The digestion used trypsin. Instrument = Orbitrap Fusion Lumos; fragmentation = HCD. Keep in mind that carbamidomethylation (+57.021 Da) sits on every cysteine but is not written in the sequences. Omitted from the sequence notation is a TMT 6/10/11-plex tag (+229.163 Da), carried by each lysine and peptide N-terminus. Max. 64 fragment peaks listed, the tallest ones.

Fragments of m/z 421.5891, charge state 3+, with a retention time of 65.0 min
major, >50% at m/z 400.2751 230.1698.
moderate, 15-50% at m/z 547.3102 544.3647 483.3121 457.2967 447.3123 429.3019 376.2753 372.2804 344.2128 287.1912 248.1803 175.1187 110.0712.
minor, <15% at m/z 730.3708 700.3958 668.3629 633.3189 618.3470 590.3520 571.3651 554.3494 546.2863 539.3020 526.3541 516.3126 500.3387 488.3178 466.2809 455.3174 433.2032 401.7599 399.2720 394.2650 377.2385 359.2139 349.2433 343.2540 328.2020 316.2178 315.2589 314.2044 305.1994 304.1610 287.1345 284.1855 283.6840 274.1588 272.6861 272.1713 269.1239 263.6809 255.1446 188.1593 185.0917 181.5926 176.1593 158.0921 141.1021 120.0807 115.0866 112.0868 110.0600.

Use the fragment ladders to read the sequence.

The precursor appears at m/z 421.5891 with charge 3+; its neutral mass is 1261.745 Da.

Take water plus a proton (19.018) as the start and read the y series from the C-terminus:
y1 376.2753: +357.2575 = K(+229.16)
y2 447.3123: +71.0370 = A
y3 544.3647: +97.0524 = P
Intact peptide (MH+) less the final y ion: 718.39 = a gap, not read here

b series, N-terminal end first, starting from the mass of a proton (1.007):
b1 287.1912: +286.1839 = G with the terminal +229.16
b2 400.2751: +113.0839 = L/I
b3 547.3102: +147.0351 = M(+15.99)
b4 618.3470: +71.0368 = A

b 618.3470 plus y 544.3647 differs from the neutral mass plus two protons by 101.05 = T

The matched sequence, GLM[Oxidation]ATPAK, has a theoretical mass of 1261.747 Da. The ladders do not distinguish L from I.

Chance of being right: 0.99
Matched peaks: 230.17 tag ion | 272.69 y3++ | 287.19 b1+ | 314.20 y4-H2O++ | 372.28 a2+ | 376.28 y1+ | 400.28 b2+ | 429.30 y2-H2O+ | 447.31 y2+ | 483.31 b3-CH4SO+ | 526.35 y3-H2O+ | 544.36 y3+ | 547.31 b3+ | 554.35 b4-CH4SO+ | 590.35 a4+ | 618.35 b4+